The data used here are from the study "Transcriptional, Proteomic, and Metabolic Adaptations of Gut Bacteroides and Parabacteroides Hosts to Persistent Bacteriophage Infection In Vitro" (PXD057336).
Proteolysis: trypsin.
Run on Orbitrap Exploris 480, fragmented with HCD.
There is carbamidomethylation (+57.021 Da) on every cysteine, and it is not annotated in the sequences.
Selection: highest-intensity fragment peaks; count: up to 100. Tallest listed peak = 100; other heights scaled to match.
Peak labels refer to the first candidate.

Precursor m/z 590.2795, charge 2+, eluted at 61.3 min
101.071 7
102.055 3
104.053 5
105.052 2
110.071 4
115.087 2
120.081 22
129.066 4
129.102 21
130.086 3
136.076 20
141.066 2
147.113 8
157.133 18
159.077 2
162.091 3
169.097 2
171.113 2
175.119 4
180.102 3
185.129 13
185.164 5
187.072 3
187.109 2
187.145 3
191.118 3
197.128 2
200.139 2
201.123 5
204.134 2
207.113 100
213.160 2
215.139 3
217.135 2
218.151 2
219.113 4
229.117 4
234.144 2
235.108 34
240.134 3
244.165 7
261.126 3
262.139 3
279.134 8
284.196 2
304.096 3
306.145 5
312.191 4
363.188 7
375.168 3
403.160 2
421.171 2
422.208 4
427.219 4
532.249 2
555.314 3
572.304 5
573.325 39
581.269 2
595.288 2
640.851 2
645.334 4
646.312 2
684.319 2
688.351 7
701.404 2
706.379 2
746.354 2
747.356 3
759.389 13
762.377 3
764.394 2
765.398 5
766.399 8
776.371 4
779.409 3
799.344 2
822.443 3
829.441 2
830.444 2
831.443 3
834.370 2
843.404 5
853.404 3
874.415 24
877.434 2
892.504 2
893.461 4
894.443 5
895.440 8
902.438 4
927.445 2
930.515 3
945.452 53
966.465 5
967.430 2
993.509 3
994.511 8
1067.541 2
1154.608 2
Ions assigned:
imm(F)	120.08
y1-H2O+	129.10
y1-NH3+	130.09
y1+	147.11
AD-CO internal	159.08
AD internal	187.07
LT-CO internal	187.15
FA-CO internal	191.12
LT-H2O internal	197.13
a2+	207.11
LT internal	215.14
FA internal	219.11
b2+	235.11
y2+	262.14
b3+	306.15
PLT internal	312.19
y3+	363.19
b4-H2O+	403.16
b4+	421.17
DPLT internal	427.22
y5-H2O+	555.31
y5+	573.33
prec-H2O++	581.27
y6+	688.35
y7+	759.39
y8+	874.42
y9-H2O+	927.45
y9+	945.45
Putative peptide: SFADADPLTDK (99%)
PTMs: none
Calculated monoisotopic mass: 1178.5455 Da
Error: -0.9 ppm
Backbone bonds with an ion: 8 of 10
Order not shown by the fragments: S1-F2, P7-L8